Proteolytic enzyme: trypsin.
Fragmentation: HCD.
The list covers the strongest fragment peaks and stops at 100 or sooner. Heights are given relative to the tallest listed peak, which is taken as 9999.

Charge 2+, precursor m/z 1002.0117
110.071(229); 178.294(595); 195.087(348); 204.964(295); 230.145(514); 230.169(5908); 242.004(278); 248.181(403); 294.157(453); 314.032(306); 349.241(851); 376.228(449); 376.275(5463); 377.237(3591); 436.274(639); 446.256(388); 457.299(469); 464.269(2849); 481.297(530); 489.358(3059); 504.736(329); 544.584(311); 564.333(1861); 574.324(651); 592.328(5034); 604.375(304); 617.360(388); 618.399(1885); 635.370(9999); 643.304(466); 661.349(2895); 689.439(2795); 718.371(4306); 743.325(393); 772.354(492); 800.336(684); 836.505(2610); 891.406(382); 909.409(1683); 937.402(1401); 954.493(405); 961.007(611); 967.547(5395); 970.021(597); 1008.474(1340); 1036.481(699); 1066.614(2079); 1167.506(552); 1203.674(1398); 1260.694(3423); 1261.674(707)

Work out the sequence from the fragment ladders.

A neutral mass of 2002.009 Da follows from the precursor at m/z 1002.0117 with charge 2+.

y ladder from the C-terminus, baseline water + proton = 19.018:
y1 376.275: +357.257 = K(+229.16)
y2 489.358: +113.083 = L/I
y3 618.399: +129.041 = E
y4 689.439: +71.040 = A
y5 836.505: +147.066 = F
y6 967.547: +131.042 = M
y7 1066.614: +99.067 = V
y8 1203.674: +137.060 = H
y9 1260.694: +57.020 = G
Interval from the last y ion to the full peptide (MH+): 742.32 = a gap, not read here

The b series goes from the N-terminus, and its starting value is a proton (1.007):
b1 377.237: +376.230 = F with the terminal +229.16
b2 464.269: +87.032 = S
b3 592.328: +128.059 = Q
b4 743.325: +150.997 = C(+47.98)
b5 800.336: +57.011 = G
b6 937.402: +137.066 = H
b8 1167.506: +230.104 = a gap consistent with E + T, or M + V

(+229.16)-FSQC(+47.98)GHVMFAEIK(+229.16), calculated mass 2002.006 Da, is the peptide that was matched. Note that the steps do not separate L from I.

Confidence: 90%
Fragment assignments:
mz,ion
230.169,intact tag
376.275,y1+
967.547,y6+
592.328,b3+
377.237,b1+
1260.694,y9+
489.358,y2+
464.269,b2+
689.439,y4+
836.505,y5+
1066.614,y7+
618.399,y3+
564.333,a3+
909.409,a6+
937.402,b6+
1203.674,y8+
349.241,a1+
800.336,b5+
436.274,a2+
1167.506,b8+
294.157,internal-GHV
743.325,b4+
446.256,b2-H2O+
195.087,internal-GH
110.071,imm. H